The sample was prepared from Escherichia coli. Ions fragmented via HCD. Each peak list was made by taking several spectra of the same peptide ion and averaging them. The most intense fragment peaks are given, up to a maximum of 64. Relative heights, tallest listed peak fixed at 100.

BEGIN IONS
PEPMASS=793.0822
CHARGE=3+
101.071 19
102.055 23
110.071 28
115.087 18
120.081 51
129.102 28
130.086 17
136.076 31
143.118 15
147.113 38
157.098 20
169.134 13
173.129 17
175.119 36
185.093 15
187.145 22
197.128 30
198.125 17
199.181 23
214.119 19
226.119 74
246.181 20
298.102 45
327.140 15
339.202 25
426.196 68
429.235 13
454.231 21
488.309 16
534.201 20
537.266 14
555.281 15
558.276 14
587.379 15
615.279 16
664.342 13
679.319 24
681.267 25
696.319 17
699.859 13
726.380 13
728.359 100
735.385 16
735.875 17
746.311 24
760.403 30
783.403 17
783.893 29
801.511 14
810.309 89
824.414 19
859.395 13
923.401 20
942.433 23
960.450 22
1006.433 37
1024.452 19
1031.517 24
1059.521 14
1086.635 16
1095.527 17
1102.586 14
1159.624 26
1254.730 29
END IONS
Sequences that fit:
#1 M[+15.9949]RDDFEITVPQIDTLVEIVK (0.99)
Molecular formula: C105H173N25O35S
Share of listed intensity explained: 39%
Taxon: Escherichia coli
Order not shown by the fragments: M1-D4, P10-D13, T14-L15, E17-I18
Fragment annotation: 101.071 (imm(Q)); 102.055 (imm(E)); 120.081 (imm(F)); 129.102 (y1-H2O); 130.086 (y1-NH3); 147.113 (y1); 246.181 (y2); 339.202 (int. PQI); 429.235 (int. DTLV); 454.231 (int. PQID); 488.309 (y4); 534.201 (b4); 555.281 (int. PQIDT); 587.379 (y5); 681.267 (b5); 746.311 (b6-CH4SO); 801.511 (y7); 810.309 (b6); 859.395 (b7-CH4SO); 923.401 (b7); 960.450 (b8-CH4SO); 1006.433 (b8-H2O); 1024.452 (b8); 1059.521 (b9-CH4SO); 1254.730 (y11)